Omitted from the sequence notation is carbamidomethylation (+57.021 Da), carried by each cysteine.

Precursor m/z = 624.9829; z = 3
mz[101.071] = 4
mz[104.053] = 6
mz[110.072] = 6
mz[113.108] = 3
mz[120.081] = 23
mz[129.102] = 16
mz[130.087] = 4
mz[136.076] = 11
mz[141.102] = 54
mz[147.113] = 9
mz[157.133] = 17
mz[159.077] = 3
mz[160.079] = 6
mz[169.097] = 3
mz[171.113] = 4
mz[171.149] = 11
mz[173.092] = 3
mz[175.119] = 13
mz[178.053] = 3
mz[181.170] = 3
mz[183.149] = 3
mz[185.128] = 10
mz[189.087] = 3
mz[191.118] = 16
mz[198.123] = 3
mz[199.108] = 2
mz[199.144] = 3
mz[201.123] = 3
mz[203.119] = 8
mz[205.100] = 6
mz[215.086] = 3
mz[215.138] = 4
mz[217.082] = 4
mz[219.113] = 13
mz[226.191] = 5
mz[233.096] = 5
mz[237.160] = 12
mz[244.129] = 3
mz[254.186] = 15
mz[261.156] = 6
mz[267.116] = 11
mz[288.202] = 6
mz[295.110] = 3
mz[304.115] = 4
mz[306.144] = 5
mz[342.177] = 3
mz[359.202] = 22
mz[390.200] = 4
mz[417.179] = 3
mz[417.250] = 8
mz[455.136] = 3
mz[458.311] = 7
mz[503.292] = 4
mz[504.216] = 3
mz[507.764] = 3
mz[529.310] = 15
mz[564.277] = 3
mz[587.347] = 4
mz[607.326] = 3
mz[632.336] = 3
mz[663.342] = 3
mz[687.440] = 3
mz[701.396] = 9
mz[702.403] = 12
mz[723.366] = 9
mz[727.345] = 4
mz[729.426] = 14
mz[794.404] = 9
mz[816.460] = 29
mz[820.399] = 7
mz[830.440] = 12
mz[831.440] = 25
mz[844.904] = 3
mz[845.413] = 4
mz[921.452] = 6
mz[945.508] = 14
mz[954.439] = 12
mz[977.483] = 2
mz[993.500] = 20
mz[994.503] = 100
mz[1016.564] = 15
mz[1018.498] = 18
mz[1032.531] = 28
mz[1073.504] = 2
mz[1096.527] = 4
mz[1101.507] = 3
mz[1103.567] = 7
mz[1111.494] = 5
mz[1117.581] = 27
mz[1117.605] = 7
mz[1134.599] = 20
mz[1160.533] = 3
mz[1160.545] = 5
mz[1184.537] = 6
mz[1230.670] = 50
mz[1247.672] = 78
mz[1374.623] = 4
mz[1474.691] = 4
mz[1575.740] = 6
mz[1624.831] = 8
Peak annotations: y1+ 175.119, y2+ 288.202, y3+ 417.250, y4+ 564.277, y5+ 727.345, y9+ 1073.504, y10+ 1160.533, y13+ 1474.691, y14+ 1575.740, y15++ 844.904, b2+ 185.128, y5-CH4SO+ 663.342, y10-CH4SO+ 1096.527, a2+ 157.133, M immonium 104.053, Y immonium 136.076
Best candidate: AILTADKSSSTAYM(+15.99)ELR
Certainty: 90%
Modifications: oxidation on M14 | Molecular formula: C79H133N21O29S | Calculated mass: 1871.9299 Da | Precursor mass error: -1.6 ppm | Matched intensity: 10% | Bond coverage: 10 of 16 | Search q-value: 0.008 | Neutral mass: 1871.927 Da | Residues whose order the peaks leave open: A1-I2, A5-K7, S9-A12

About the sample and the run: This sample is of Mus musculus origin. Experimental condition: material: testis; genotype: wild type; treatment: anti-DNALI1 immunoprecipitation; extract: anti-DNALI1 immunoprecipitate; method: Orbitrap Fusion HCD DDA. The digesting enzyme was trypsin. Peaks come from MaxQuant's processed lists, in which most multiply charged fragments are given as 1+.